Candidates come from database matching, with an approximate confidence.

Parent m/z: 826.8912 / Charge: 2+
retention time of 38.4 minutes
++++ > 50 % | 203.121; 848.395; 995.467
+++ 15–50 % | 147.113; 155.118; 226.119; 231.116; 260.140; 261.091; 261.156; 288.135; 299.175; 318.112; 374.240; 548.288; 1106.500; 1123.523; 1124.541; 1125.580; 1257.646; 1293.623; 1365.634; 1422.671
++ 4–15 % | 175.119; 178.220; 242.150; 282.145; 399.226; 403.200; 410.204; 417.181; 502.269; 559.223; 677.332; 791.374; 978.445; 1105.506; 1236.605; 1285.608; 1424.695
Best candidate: VMEGLQFGNEC[Propionamide]LNK [0.90]
Modifications: propionamide on C11; Formula: C70H113N19O23S2; Backbone bonds with an ion: 12 of 13; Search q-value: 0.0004; From protein: Charged multivesicular body protein 6 (CHMP6, Q96FZ7); Position in protein: 100-113; Order not fixed by the main ion series: V1-M2
Annotation:
- y1, 147.11
- y2, 261.16
- y3, 374.24
- y4, 548.29
- y5, 677.33
- y6, 791.37
- y7, 848.40
- y8, 995.47
- y9, 1123.52
- y10, 1236.61
- y11, 1293.62
- y12, 1422.67
- b2, 231.12
- b4, 417.18
- b10, 1105.51
- y8-NH3, 978.45
- y9-NH3, 1106.50
- a2, 203.12
- LQ internal, 242.15
- ME internal, 261.09
- GLQ internal, 299.18
- MEG internal, 318.11

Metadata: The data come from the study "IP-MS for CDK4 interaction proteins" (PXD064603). Material from Homo sapiens was analysed. The sample: strain: HEK-293T; material: cells; genotype: Flag empty vector; treatment: anti-Flag immunoprecipitation; time: 48 h after transfection; extract: Flag M2-agarose pull-down, SDS-PAGE. Proteins were digested with trypsin. These are HCD spectra acquired on Orbitrap Fusion Lumos.